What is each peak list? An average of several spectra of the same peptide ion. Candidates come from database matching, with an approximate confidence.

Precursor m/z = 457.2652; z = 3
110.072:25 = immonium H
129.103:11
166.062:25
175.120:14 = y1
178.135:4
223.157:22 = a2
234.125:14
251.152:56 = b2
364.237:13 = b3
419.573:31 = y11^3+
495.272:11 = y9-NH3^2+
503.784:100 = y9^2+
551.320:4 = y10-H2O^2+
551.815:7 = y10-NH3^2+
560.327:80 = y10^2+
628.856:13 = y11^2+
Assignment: IHLPGREAHALR (prob. 0.90)
Monoisotopic mass: 1368.7739 Da
Bonds covered: 4 of 11
Protein: Cytidine deaminase (cdd, P0ABF6)
Location: 147-158
Protein's organism: Escherichia coli
Order not shown by the fragments: P4-L11

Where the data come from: Taxonomy: Escherichia coli. Fragmented by HCD.